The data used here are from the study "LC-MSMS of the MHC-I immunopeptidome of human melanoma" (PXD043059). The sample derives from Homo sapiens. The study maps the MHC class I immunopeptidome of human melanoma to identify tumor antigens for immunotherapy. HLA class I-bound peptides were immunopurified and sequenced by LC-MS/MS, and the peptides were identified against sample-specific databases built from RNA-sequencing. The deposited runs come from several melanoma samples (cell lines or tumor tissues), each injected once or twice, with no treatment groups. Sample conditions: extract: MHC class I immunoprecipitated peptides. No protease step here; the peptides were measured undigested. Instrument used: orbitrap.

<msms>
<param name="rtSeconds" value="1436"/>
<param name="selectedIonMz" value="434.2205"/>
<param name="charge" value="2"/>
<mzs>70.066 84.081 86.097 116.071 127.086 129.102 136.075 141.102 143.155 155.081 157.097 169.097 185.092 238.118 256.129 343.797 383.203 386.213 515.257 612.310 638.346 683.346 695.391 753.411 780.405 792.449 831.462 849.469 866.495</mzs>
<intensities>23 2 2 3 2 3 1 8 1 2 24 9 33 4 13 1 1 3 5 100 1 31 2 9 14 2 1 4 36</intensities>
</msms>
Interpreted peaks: 70.066 immonium P; 116.071 y1; 141.102 int(PA-CO); 155.081 y2-H2O; 157.097 a2; 169.097 int(PA); 185.092 b2; 238.118 b3-H2O; 256.129 b3; 383.203 int(PER); 386.213 y4; 515.257 y5; 612.310 y6; 683.346 y7; 780.405 y8
Sequences that fit:
- SPAPERGGP - confident
Modifications: none
Calculated mass: 866.4246 Da
Precursor error: +2.1 ppm
Protein: Inositol-trisphosphate 3-kinase B (ITPKB, P27987)
Position in protein: 355-363
Taxon: Homo sapiens
Measured neutral mass: 866.426 Da
Stretches of unproven order: R6-G8